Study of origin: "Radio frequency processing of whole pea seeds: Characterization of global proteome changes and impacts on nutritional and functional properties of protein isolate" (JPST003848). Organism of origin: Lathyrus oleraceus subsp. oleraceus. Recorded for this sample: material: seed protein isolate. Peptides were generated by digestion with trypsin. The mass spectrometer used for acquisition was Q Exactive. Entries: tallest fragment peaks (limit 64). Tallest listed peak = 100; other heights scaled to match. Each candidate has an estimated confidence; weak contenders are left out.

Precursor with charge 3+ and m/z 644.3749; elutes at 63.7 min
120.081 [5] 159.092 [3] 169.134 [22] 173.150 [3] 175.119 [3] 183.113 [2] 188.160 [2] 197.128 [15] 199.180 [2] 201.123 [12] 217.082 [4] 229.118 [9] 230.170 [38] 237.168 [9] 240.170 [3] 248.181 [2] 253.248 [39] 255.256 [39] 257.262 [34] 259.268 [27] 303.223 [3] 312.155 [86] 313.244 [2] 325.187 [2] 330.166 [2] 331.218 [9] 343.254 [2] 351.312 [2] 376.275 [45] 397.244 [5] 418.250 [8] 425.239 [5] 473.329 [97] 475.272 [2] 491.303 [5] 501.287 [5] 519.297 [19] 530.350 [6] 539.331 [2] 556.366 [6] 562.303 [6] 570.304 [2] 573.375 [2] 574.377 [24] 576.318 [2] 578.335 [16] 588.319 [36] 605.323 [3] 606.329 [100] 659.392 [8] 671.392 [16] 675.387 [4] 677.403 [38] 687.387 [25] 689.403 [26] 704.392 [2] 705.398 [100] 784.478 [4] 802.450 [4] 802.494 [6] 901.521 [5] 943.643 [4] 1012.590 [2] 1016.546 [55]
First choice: [TMT6plex]-TSTSVPVDILDTPK[TMT6plex] 0.99
Modifications: a TMT 6/10/11-plex tag on the N-terminus and a TMT 6/10/11-plex tag on K14
Monoisotopic mass: 1930.1029 Da
Error: +0.0 ppm
Cleavages seen: 13 of 13
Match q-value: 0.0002
Species: Pisum sativum
Measured neutral mass: 1930.103 Da
Fragment assignments: 376.28 = y1 | 473.33 = y2 | 237.17 = y2++ | 574.38 = y3 | 689.40 = y4 | 802.49 = y5 | 331.22 = b1 | 418.25 = b2 | 519.30 = b3 | 606.33 = b4 | 705.40 = b5 | 802.45 = b6 | 901.52 = b7 | 1016.55 = b8 | 556.37 = y3-H2O | 671.39 = y4-H2O | 784.48 = y5-H2O | 1012.59 = y7-H2O | 501.29 = b3-H2O | 588.32 = b4-H2O | 687.39 = b5-H2O | 303.22 = a1 | 491.30 = a3 | 578.34 = a4 | 677.40 = a5 | 169.13 = int VP-CO | 197.13 = int VP | 201.12 = int DI-CO | 217.08 = int DT | 229.12 = int DI | 312.16 = int PVD | 330.17 = int LDT | 425.24 = int PVDI | 230.17 = cleaved tag